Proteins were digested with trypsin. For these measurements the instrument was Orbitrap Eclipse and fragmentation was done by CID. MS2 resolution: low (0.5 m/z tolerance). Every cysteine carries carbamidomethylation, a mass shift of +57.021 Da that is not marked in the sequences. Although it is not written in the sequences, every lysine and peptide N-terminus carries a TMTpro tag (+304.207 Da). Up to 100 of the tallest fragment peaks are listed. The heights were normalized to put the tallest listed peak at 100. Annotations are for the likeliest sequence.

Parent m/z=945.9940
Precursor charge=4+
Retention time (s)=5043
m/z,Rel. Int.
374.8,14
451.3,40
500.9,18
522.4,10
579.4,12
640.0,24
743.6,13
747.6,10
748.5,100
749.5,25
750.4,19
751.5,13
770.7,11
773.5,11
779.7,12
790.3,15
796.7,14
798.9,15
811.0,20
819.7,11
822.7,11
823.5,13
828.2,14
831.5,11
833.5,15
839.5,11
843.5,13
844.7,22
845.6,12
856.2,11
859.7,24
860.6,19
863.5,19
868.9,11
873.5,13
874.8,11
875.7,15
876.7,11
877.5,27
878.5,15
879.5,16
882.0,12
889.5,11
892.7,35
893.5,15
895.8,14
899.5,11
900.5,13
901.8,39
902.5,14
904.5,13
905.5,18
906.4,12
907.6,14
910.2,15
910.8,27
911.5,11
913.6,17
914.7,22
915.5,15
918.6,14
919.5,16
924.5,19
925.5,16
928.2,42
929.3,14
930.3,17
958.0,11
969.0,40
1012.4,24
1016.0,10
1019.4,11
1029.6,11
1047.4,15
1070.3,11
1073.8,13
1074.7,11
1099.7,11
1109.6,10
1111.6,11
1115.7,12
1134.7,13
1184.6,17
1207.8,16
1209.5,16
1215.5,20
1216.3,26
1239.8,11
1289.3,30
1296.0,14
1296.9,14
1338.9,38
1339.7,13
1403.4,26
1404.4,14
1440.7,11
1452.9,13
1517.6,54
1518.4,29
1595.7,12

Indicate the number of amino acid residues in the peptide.
Residues: 30.

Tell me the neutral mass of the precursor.
3779.947 Da = 4 × (m/z − 1.00728).

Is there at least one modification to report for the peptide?
The answer is no.

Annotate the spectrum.
- y1, 451.3
- y2, 522.4
- y4, 748.5
- y5, 877.5
- b4, 790.3
- b6^2+, 500.9
- b8, 1184.6
- b13^2+, 844.7
- b15^2+, 901.8
- b16^2+, 958.0
- b19^2+, 1115.7
- b22^2+, 1289.3
- b23^2+, 1338.9
- b24^2+, 1403.4
- b25^2+, 1452.9
- b26^2+, 1517.6
- b4-17, 773.5
- b15-18^2+, 892.7
- y4 iso1, 749.5
- y5 iso1, 878.5

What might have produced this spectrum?
RSLEPLPSSGPDFGGLGEEAEFVEVEPEAK - 0.99

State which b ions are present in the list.
b4, b6, b8, b13, b15, b16, b19, b22, b23, b24, b25 and b26.